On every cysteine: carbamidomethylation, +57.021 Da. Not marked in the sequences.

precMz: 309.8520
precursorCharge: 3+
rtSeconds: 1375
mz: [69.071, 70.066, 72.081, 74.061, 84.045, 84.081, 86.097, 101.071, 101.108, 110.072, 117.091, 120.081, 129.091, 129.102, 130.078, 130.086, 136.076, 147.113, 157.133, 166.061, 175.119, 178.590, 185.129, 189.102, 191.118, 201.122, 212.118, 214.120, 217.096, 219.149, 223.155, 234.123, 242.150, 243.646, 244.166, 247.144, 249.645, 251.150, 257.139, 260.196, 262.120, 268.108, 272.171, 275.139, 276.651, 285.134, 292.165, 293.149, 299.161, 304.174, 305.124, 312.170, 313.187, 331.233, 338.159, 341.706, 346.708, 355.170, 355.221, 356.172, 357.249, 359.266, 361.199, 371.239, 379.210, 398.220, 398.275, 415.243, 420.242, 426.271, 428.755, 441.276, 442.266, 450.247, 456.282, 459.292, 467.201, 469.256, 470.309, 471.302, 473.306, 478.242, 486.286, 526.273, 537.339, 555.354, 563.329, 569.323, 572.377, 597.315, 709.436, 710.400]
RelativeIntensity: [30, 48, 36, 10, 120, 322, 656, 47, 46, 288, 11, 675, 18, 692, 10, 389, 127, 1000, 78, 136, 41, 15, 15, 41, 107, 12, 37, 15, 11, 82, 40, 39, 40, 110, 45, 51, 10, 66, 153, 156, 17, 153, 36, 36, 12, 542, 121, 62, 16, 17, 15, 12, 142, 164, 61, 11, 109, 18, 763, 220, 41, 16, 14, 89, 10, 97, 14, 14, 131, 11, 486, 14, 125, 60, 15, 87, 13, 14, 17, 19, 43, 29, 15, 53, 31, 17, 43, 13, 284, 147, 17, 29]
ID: AFHIQAIK
Confidence in the match: 0.99
Elemental formula: C44H70N12O10; Precursor mass error: +0.4 ppm; Share of listed intensity explained: 82%; Bonds covered: 7 of 7; Protein match: Lysosomal Pro-X carboxypeptidase (PSYICH_LOCUS9594, A0A9P0GB87); Position in protein: 464-471; Species: Psylliodes chrysocephalus; Observed mass: 926.534 Da; Order taken from the database: none
Annotation: y1^2 74.061, imm Q-NH3 84.045, imm K-NH3 84.081, imm L/I 86.097, imm Q 101.071, imm K 101.108, imm H 110.072, imm F 120.081, y1-H2O 129.102, y1-NH3 130.086, y1 147.113, internal-AI-CO 157.133, b3^2 178.590, internal-AI 185.129, a2 191.118, internal-HI-CO 223.155, internal-IQ 242.150, internal-HI 251.150, internal-FH-CO 257.139, y2 260.196, internal-FH 285.134, b5^2 299.161, precursor-NH3^3 304.174, internal-IQA 313.187, y3 331.233, b3-H2O 338.159, y6-NH3^2 346.708, y6^2 355.221, b3 356.172, internal-HIQ 379.210, internal-FHI 398.220, y7-NH3^2 420.242, internal-IQAI 426.271, y7^2 428.755, y4-NH3 442.266, internal-HIQA 450.247, y4 459.292, b4 469.256, internal-FHIQ 526.273, y5-NH3 555.354, a5 569.323, y5 572.377, b5 597.315, y6 709.436

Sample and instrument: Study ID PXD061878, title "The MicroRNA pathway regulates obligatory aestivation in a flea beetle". The sample is from Psylliodes chrysocephalus. Recorded for this sample: material: whole body, adult females (pool of 4). Digestion: trypsin. Acquisition details: instrument Q Exactive, fragmentation HCD.